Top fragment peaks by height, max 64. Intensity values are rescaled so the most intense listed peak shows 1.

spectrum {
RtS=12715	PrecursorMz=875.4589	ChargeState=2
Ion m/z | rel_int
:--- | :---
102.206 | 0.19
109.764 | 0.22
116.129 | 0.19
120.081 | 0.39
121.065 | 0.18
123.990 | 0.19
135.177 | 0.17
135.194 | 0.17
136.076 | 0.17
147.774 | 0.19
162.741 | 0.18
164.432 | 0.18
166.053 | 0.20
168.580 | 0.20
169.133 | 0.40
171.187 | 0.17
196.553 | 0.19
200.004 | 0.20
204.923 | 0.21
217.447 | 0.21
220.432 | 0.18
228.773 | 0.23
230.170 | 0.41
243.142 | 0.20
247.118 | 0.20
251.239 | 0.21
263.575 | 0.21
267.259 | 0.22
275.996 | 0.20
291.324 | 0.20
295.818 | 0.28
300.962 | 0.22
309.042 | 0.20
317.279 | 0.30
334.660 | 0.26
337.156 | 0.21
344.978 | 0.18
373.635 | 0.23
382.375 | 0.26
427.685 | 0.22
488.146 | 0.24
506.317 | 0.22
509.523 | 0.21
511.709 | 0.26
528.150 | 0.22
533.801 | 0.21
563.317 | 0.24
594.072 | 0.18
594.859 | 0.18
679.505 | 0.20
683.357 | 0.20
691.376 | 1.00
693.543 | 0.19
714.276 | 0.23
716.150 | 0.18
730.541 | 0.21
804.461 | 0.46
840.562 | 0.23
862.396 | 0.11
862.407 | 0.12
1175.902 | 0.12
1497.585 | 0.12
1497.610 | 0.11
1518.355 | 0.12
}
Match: (tmt)-WFQLVPVELQDM(ox)
Conf.: 90%
PTMs: a TMT 6/10/11-plex tag on the N-terminus and oxidation on M12 | Mass error: +1.3 ppm | Intensity explained: 19% | Backbone bonds with an ion: 4 of 11 | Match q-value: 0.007 | From protein: Cytochrome c oxidase subunit 5b (MGAL_10B081062, A0A8B6G2D2) | Taxon: Mytilus galloprovincialis | Neutral mass: 1748.903 Da | Stretches of unproven order: W1-F2, V5-D11
Ions assigned: 120.081 imm. F, 166.053 y1, 230.170 whole tag, 563.317 b2, 691.376 b3, 804.461 b4

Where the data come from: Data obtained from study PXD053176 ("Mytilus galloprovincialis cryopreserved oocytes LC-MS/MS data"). Source organism: Mytilus galloprovincialis. Experimental condition: material: oocytes; multiplexed conditions: seawater control, DMSO 1.5 M, ethylene glycol 1.5 M, each cryoprotectant with flash freezing or monitored slow freezing; fraction: 5. Proteolysis was carried out with trypsin. MS/MS acquired on LTQ Orbitrap Elite.